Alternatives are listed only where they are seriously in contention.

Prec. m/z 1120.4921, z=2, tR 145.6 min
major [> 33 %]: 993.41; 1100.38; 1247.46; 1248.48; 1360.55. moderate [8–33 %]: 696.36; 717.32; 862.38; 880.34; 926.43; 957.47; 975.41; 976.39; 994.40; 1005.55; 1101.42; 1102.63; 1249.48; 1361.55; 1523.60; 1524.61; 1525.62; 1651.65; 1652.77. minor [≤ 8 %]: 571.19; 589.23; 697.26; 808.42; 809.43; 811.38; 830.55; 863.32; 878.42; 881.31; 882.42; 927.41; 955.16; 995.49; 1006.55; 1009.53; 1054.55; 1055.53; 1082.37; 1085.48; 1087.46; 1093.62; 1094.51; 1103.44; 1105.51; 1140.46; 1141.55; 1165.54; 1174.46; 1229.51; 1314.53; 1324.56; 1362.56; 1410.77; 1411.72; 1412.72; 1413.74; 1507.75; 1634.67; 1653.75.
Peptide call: DDTGSLQYIFC[+71.0371]DDGTDLYK, probability 90%
Modifications: propionamide on C11
Elemental formula: C97H142N22O37S
Precursor error: +3.1 ppm
Explained intensity: 73%
Bond coverage: 9 of 18
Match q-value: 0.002
Order not fixed by the main ion series: T3-L6, G14-K19
Ions assigned:
mz,ion
571.19,b6-H2O
589.23,b6
696.36,y6
697.26,y6 13C
717.32,b7
811.38,y7
862.38,b8-H2O
880.34,b8
881.31,b8 13C
926.43,y8 or y15^2
975.41,b9-H2O
993.41,b9
994.40,b9 13C
1005.55,y17^2
1082.37,y9-H2O
1100.38,y9
1101.42,y9 13C
1140.46,b10
1141.55,b10 13C
1229.51,y10-H2O
1247.46,y10
1248.48,y10 13C
1314.53,b11
1360.55,y11
1361.55,y11 13C
1523.60,y12
1524.61,y12 13C
1634.67,y13-NH3
1651.65,y13
1652.77,y13 13C

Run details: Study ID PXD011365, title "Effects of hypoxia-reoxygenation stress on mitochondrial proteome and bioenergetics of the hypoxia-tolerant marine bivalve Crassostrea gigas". Organism(s): Magallana gigas. Recorded for this sample: material: gill mitochondria; extract: phosphoprotein-enriched mitochondrial proteins. Proteolysis: trypsin. Spectra were acquired by CID fragmentation. The fragment scans are low resolution (about ±0.5 m/z).